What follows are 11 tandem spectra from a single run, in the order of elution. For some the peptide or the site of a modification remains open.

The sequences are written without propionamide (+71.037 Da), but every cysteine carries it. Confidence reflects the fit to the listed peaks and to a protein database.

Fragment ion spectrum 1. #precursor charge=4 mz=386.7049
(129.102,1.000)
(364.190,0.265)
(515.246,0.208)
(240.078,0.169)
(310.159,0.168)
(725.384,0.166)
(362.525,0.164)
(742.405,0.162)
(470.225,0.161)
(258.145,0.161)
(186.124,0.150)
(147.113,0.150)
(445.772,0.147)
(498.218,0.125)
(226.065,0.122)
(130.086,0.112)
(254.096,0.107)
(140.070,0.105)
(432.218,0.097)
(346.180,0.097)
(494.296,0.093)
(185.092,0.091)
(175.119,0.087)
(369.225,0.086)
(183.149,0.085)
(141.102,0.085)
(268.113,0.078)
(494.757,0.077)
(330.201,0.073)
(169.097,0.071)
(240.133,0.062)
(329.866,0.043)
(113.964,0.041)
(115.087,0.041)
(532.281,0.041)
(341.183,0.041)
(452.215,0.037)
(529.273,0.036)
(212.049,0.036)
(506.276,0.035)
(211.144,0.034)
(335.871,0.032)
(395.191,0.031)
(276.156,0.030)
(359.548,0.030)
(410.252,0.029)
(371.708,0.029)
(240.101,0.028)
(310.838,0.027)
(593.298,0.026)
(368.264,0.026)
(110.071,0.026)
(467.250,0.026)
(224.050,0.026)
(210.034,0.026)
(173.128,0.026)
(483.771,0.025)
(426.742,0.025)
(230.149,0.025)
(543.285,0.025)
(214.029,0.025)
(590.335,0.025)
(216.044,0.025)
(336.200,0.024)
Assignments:
147.11 → y1 +K
276.16 → y2 +E
532.28 → y4 +QQ
742.41 → y6 +PL
371.71 → y6(2+)
593.30 → y10(2+)
129.10 → y1-H2O
130.09 → y1-NH3
258.15 → y2-H2O
515.25 → y4-NH3
725.38 → y6-NH3
426.74 → y7-H2O(2+)
341.18 → b3-H2O
470.23 → b4-H2O
Potential peptides:
1) ETKEEGKPLQQEK - 90%
Chemical formula: C65H110N18O25 | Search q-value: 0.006

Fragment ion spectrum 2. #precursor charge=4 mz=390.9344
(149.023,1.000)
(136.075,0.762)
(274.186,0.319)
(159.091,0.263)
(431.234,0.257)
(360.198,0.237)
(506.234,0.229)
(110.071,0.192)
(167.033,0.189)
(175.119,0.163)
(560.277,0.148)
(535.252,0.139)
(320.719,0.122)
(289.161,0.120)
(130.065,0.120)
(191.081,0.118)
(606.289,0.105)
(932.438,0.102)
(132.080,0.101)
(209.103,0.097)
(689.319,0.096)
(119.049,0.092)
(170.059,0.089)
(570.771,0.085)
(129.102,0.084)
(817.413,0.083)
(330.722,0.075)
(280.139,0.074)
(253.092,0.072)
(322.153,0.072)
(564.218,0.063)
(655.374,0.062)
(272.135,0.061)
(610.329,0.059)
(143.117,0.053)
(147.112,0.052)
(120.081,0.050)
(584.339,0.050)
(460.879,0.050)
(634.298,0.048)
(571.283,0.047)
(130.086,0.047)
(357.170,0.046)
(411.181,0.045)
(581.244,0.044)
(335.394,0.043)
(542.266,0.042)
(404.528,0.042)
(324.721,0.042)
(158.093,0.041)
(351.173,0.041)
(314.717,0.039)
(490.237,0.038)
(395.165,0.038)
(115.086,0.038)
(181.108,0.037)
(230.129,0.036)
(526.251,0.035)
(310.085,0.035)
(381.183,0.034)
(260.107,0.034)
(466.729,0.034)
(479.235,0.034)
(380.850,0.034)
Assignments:
175.12 → y1 +R
289.16 → y2 +N
360.20 → y3 +A
431.23 → y4 +A
560.28 → y5 +E
689.32 → y6 +E
817.41 → y7 +K
932.44 → y8 +D
535.25 → y9(2+) +H
357.17 → y9(3+)
570.77 → y10(2+) +A
380.85 → y10(3+)
606.29 → y11(2+) +A
404.53 → y11(3+)
158.09 → y1-NH3
272.14 → y2-NH3
542.27 → y5-H2O
526.25 → y9-H2O(2+)
322.15 → a2
181.11 → AH-CO internal
209.10 → AH internal
253.09 → HD internal
280.14 → AAH internal
395.17 → AAHD internal
110.07 → immonium H
136.08 → immonium Y
159.09 → immonium W
381.18 → y10(3+) iso1
Potential peptides:
1) YWAAHDKEEAANR - 99%
Chemical formula: C68H97N21O22 | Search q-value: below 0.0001

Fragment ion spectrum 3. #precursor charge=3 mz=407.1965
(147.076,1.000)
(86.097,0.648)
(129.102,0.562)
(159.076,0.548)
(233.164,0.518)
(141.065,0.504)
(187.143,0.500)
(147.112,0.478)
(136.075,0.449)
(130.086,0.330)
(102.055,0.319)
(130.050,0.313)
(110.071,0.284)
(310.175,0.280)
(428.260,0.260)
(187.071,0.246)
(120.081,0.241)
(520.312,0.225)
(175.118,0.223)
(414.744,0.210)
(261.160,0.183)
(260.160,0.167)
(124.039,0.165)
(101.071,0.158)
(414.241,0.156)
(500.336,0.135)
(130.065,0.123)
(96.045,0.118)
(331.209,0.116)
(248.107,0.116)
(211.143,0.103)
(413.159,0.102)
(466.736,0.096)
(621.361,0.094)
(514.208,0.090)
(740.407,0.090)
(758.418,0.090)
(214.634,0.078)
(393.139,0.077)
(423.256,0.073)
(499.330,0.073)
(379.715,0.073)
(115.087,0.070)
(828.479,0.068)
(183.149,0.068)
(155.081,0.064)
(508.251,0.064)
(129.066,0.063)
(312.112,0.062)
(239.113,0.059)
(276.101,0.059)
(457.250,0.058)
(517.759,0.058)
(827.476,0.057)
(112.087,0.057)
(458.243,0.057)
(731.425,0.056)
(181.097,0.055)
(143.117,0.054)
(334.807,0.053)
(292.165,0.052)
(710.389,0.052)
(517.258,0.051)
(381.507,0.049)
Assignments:
147.11 → y1 +K
310.18 → y2 +Y
423.26 → y3 +L
520.31 → y4 +P
621.36 → y5 +T
758.42 → y6 +H
379.72 → y6(2+)
466.74 → y7(2+) +C
517.26 → y8(2+) +T
187.07 → b2 +GE
129.10 → y1-H2O
130.09 → y1-NH3
292.17 → y2-H2O
147.08 → y2-NH3(2+)
740.41 → y6-H2O
508.25 → y8-H2O(2+)
159.08 → a2
183.15 → PL-CO internal
211.14 → PL internal
239.11 → HT internal
248.11 → TC-CO internal
276.10 → TC internal
312.11 → CH internal
413.16 → TCH internal
514.21 → TCHT internal
86.10 → immonium L/I
102.06 → immonium E
110.07 → immonium H
136.08 → immonium Y
517.76 → y8(2+) iso1
Potential peptides:
1) GETCHTPLYK - 99%
Chemical formula: C53H82N14O17S | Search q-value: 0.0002

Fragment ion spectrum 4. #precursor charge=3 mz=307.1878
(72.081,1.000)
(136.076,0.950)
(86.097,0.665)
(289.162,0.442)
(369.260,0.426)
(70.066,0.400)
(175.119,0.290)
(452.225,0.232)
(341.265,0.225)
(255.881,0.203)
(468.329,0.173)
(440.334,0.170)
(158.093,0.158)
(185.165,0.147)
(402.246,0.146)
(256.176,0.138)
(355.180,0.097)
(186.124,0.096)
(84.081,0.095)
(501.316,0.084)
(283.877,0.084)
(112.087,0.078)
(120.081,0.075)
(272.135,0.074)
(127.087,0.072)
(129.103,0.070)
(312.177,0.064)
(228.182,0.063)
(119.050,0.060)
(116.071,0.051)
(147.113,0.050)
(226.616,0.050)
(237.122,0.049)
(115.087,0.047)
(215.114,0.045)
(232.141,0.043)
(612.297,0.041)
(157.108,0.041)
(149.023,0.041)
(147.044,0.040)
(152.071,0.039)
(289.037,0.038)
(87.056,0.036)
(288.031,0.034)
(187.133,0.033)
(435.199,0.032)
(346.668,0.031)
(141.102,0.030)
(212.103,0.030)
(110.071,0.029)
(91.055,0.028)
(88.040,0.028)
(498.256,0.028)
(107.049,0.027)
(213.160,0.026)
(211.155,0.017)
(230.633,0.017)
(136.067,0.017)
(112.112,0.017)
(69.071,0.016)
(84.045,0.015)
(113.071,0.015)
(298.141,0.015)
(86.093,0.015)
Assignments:
175.12 → y1 +R
232.14 → y2 +G
289.16 → y3 +G
452.23 → y4 +Y
226.62 → y4(2+)
256.18 → b2 +RV
369.26 → b3 +L
468.33 → b4 +V
157.11 → y1-H2O
158.09 → y1-NH3
215.11 → y2-NH3
272.14 → y3-NH3
435.20 → y4-NH3
120.08 → b2-NH3(2+)
228.18 → a2
341.27 → a3
440.33 → a4
185.17 → VL-CO internal
213.16 → VL internal
72.08 → immonium V
86.10 → immonium L/I
112.09 → immonium R-NH3
136.08 → immonium Y
Potential peptides:
1) RVLVYGGR - 99%
Chemical formula: C41H70N14O10 | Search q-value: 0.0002

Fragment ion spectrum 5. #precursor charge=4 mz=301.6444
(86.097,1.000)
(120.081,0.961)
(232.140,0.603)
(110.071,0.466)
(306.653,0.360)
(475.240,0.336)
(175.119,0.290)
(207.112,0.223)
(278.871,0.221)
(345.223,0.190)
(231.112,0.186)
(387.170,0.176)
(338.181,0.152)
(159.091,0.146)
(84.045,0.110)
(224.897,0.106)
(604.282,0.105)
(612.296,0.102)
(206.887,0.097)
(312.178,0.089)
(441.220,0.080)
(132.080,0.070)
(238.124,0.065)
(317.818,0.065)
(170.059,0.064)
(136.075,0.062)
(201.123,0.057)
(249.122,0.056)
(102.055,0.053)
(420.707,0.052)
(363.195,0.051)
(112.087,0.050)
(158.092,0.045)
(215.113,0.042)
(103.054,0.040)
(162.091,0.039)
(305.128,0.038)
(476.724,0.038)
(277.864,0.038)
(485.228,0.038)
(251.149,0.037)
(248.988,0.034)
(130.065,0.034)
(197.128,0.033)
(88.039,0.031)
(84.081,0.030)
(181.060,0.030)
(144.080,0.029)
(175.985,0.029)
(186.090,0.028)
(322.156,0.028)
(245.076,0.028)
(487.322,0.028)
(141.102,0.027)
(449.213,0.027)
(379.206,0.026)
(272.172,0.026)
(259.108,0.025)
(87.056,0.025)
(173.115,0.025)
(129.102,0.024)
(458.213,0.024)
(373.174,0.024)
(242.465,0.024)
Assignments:
175.12 → y1 +R
338.18 → y2 +Y
475.24 → y3 +H
238.12 → y3(2+)
612.30 → y4 +H
306.65 → y4(2+)
363.20 → y5(2+) +I
242.47 → y5(3+)
420.71 → y6(2+) +D
485.23 → y7(2+) +E
158.09 → y1-NH3
458.21 → y3-NH3
207.11 → a2
245.08 → ED internal
251.15 → IH internal
84.05 → immonium E-H2O
86.10 → immonium L/I
88.04 → immonium D
102.06 → immonium E
110.07 → immonium H
112.09 → immonium R-NH3
120.08 → immonium F
136.08 → immonium Y
Potential peptides:
1) SFEDIHHYR - 99%
Chemical formula: C54H74N16O16 | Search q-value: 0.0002

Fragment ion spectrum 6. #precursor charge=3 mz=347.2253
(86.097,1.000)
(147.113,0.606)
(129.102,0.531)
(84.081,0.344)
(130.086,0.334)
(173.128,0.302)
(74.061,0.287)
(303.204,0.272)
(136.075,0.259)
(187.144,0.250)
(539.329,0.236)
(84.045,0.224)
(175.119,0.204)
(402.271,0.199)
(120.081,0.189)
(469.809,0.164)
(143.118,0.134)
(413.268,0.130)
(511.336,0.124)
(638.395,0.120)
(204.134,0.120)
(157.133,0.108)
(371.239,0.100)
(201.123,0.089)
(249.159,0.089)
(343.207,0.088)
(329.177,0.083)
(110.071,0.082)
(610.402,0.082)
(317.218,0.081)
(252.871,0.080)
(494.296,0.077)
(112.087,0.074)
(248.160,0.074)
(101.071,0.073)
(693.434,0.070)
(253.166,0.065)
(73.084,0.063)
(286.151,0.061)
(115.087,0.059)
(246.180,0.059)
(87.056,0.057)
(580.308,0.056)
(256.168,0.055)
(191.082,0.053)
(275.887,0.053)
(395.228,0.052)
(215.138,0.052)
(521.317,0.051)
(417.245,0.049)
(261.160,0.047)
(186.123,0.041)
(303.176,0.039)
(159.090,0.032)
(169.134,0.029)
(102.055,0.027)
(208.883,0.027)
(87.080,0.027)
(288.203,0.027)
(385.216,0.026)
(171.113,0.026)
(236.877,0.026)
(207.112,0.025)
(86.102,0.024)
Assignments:
147.11 → y1 +K
74.06 → y1(2+)
246.18 → y2 +V
303.20 → y3 +G
402.27 → y4 +V
413.27 → y8(2+)
469.81 → y9(2+) +L
215.14 → b2 +TL
371.24 → b3 +R
186.12 → b3(2+)
539.33 → b5 +PA
638.40 → b6 +V
129.10 → y1-H2O
130.09 → y1-NH3
521.32 → b5-H2O
261.16 → b5-H2O(2+)
187.14 → a2
511.34 → a5
610.40 → a6
143.12 → AV-CO internal
171.11 → AV internal
84.08 → immonium K-NH3
86.10 → immonium L/I
112.09 → immonium R-NH3
Potential peptides:
1) TLRPAVVGVK - 99%
Chemical formula: C47H86N14O12 | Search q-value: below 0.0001

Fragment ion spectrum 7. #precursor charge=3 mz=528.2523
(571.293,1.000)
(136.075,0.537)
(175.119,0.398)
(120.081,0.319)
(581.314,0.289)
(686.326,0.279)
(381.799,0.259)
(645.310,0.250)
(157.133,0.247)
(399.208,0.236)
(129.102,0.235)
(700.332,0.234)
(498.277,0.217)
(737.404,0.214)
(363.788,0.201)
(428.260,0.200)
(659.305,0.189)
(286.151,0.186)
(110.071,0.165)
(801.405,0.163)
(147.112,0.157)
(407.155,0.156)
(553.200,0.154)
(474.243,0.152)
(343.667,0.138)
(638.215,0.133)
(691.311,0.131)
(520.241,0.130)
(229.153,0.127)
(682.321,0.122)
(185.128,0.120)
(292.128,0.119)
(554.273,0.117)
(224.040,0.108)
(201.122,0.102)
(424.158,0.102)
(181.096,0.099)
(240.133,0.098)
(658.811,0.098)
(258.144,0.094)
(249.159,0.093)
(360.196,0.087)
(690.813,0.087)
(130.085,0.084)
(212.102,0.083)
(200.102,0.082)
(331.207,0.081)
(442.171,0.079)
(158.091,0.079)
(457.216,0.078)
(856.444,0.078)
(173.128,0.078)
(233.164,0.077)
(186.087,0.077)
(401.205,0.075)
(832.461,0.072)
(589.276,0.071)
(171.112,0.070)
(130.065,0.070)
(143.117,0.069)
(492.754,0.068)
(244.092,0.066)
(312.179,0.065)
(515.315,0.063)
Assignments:
175.12 → y1 +R
360.20 → y3 +NA
474.24 → y4 +N
571.29 → y5 +P
286.15 → y5(2+)
700.33 → y6 +E
292.13 → b2 +YQ
407.16 → b3 +D
520.24 → b4 +L
158.09 → y1-NH3
457.22 → y4-NH3
554.27 → y5-NH3
682.32 → y6-H2O
136.08 → immonium Y
Potential peptides:
1) YQDLYTVEPNNAR - 99%
Chemical formula: C69H103N19O24 | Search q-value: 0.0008

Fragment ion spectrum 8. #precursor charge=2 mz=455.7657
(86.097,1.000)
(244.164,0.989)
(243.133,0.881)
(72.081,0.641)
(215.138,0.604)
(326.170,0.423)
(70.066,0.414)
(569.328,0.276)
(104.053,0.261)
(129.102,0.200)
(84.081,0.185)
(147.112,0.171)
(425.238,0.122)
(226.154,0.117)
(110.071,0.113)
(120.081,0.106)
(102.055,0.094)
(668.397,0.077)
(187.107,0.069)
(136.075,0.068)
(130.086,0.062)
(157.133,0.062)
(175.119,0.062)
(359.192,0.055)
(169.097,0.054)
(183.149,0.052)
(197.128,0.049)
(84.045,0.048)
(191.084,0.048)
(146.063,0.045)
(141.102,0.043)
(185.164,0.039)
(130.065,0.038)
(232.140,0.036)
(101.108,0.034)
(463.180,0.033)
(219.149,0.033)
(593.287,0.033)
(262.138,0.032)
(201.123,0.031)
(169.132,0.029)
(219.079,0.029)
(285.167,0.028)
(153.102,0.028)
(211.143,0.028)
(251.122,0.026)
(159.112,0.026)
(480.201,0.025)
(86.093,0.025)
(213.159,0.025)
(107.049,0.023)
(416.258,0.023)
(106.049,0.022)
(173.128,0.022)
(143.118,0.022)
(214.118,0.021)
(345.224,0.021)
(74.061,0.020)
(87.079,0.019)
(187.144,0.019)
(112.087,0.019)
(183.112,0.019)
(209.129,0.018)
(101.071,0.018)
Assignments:
147.11 → y1 +K
262.14 → y2 +D
359.19 → y3 +P
668.40 → y6 +PLV
243.13 → b2 +EL
129.10 → y1-H2O
130.09 → y1-NH3
102.06 → a1
215.14 → a2
169.13 → VP-CO internal
183.15 → LP-CO internal
185.16 → LV-CO internal
197.13 → VP internal
211.14 → LP internal
213.16 → LV internal
425.24 → LVPD internal
70.07 → immonium P
72.08 → immonium V
84.05 → immonium E-H2O
84.08 → immonium K-NH3
86.10 → immonium L/I
101.11 → immonium K
Potential peptides:
1) ELPLVPDK - 80%

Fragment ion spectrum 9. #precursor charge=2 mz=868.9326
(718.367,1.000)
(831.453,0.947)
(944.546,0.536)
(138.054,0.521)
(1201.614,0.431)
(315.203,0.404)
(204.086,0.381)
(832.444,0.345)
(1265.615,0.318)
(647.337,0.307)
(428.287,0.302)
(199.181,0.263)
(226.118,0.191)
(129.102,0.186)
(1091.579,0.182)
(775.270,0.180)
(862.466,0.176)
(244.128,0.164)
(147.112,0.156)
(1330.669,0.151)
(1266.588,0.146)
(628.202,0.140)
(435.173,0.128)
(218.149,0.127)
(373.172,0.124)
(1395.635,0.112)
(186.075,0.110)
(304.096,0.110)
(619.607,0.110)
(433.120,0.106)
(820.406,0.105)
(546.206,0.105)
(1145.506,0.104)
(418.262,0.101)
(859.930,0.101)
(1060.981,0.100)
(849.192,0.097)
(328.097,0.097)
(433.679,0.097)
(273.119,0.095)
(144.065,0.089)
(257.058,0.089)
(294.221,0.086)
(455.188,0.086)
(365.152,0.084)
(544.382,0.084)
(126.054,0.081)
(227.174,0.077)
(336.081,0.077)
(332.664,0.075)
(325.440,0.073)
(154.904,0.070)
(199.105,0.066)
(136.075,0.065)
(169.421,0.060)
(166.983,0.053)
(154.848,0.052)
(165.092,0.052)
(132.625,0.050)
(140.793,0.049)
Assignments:
147.11 → y1 +K
418.26 → y4 +ATV
647.34 → y6 +ND
718.37 → y7 +A
831.45 → y8 +I
944.55 → y9 +I
1091.58 → y10 +M(ox)
1265.62 → y11 +C
244.13 → b3 +VSG
129.10 → y1-H2O
1201.61 → y11-CH4SO
1330.67 → y12-CH4SO
226.12 → b3-H2O
859.93 → precursor-H2O(2+)
373.17 → SGVE internal
435.17 → CM(ox)I internal
Potential peptides:
1) VSGVECM(ox)IIANDATVK - 99%
Chemical formula: C72H125N19O26S2 | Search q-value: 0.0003

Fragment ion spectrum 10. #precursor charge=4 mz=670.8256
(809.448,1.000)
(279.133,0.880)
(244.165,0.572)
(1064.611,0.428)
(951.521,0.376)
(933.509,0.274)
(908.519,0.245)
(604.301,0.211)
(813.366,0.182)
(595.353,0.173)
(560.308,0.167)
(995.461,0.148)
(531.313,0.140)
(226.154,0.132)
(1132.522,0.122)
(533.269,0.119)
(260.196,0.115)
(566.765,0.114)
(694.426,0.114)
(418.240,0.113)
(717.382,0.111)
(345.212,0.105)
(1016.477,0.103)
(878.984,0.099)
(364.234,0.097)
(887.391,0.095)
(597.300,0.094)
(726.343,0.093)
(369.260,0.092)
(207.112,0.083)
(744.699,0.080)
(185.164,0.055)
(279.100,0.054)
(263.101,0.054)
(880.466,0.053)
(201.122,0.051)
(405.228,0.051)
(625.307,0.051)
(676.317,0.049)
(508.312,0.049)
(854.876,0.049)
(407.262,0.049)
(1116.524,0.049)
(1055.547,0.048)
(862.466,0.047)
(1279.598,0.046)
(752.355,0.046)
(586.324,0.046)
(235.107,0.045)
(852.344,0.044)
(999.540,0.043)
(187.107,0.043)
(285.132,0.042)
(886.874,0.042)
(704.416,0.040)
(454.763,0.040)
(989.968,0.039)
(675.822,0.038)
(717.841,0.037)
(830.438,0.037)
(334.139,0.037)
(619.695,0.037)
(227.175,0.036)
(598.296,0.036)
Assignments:
260.20 → y2 +LK
407.26 → y3 +F
508.31 → y4 +T
995.46 → y8
1132.52 → y9 +H
566.77 → y9(2+)
1279.60 → y10 +F
675.82 → y11(2+) +A
726.34 → y12(2+) +T
813.37 → y13(2+) +C
886.87 → y14(2+) +M(ox)
369.26 → b3 +LVR
595.35 → b5 +PE
694.43 → b6 +V
809.45 → b7 +D
405.23 → b7(2+)
908.52 → b8 +V
454.76 → b8(2+)
1055.55 → b9 +M(ox)
185.16 → a2
Potential peptides:
1) LVRPEVDVM(ox)CTAFHDNEETFLK - 99%
Chemical formula: C117H182N30O38S2 | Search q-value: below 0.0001

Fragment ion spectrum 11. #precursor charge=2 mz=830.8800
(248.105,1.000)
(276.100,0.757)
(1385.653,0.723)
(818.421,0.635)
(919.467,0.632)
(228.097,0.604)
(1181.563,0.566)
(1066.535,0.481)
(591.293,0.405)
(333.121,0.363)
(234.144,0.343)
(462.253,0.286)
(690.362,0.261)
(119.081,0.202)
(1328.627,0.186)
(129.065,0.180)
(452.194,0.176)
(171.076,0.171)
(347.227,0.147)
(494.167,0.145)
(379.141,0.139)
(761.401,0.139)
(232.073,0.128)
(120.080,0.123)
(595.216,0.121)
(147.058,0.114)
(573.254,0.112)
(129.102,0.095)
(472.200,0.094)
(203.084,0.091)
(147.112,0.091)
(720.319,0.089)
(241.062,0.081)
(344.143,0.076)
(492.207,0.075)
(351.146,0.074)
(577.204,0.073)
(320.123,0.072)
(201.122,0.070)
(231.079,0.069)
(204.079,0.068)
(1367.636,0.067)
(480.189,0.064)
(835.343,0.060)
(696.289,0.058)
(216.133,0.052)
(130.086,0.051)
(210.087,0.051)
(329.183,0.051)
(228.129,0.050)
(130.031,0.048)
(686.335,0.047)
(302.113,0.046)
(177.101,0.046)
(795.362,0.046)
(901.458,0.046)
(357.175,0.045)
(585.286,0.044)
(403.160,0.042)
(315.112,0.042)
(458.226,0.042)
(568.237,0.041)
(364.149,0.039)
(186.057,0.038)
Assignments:
147.11 → y1 +K
234.14 → y2 +S
347.23 → y3 +I
462.25 → y4 +D
591.29 → y5 +E
690.36 → y6 +V
761.40 → y7 +A
818.42 → y8 +G
919.47 → y9 +T
1066.54 → y10 +F
1181.56 → y11 +D
1328.63 → y12 +F
1385.65 → y13 +G
276.10 → b2 +TC
333.12 → b3 +G
480.19 → b4 +F
595.22 → b5 +D
129.10 → y1-H2O
130.09 → y1-NH3
216.13 → y2-H2O
901.46 → y9-H2O
1367.64 → y13-H2O
315.11 → b3-H2O
577.20 → b5-H2O
248.11 → a2
452.19 → a4
129.07 → GA internal
201.12 → IS internal
204.08 → CG-CO internal
232.07 → CG internal
320.12 → GFD internal
329.18 → TGAV internal
344.14 → VED internal
357.18 → GAVE internal
364.15 → DFT internal
379.14 → CGF internal
494.17 → CGFD internal
120.08 → immonium F
Potential peptides:
1) TCGFDFTGAVEDISK - 99%
Chemical formula: C72H109N17O26S | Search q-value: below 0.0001

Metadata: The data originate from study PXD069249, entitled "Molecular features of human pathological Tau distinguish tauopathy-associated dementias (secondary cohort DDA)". The sample was obtained from Homo sapiens. Recorded for this sample: material: brain tissue, Brodmann area 39; extract: sarkosyl-insoluble fraction; clinical group: corticobasal degeneration. Digestion of the proteins employed trypsin. The measurements used Q Exactive HF as the mass spectrometer and HCD for fragmentation.